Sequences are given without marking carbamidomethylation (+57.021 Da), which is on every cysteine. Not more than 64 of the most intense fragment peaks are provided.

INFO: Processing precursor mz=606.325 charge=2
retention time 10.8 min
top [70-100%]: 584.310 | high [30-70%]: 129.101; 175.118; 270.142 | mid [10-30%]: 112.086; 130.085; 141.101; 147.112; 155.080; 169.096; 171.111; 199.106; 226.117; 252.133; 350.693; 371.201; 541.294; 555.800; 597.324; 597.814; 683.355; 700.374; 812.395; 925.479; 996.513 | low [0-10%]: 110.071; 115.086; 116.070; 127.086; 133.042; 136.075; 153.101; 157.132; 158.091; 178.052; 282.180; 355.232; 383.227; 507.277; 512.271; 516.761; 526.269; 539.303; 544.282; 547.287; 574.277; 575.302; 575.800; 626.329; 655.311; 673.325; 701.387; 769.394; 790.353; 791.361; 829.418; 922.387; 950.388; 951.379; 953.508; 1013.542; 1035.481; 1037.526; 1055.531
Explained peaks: 175.118: y1+ | 700.374: y6+ | 350.693: y6++ | 829.418: y7+ | 1013.542: y9+ | 507.277: y9++ | 555.800: y10++ | 199.106: b2+ | 270.142: b3+ | 383.227: b4+ | 512.271: b5+ | 1037.526: b10+ | 158.091: y1-NH3+ | 539.303: y4-NH3+ | 626.329: y5-NH3+ | 683.355: y6-NH3+ | 812.395: y7-NH3+ | 925.479: y8-NH3+ | 996.513: y9-NH3+ | 547.287: y10-NH3++ | 252.133: b3-H2O+ | 171.111: a2+ | 355.232: a4+ | 597.324: parent-H2O++ | 597.814: parent-NH3++ | 141.101: internal PA-CO | 169.096: internal PA | 226.117: internal PQ | 282.180: internal PAL | 112.086: Imm-R-NH3
Call: TPALEGSPQRR, high
Modifications: none
Chemical formula: C50H86N18O17
Explained intensity: 56%

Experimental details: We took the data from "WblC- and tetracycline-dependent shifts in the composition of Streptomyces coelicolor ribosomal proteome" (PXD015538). The specimen is from Streptomyces coelicolor A3(2). Experimental condition: strain: A3(2); material: 70S ribosome fraction; genotype: wblC deletion mutant; treatment: tetracycline; dose: 0.25 µg/ml; time: 2 h. Protein digestion was performed with trypsin. Measured on Q Exactive (HCD).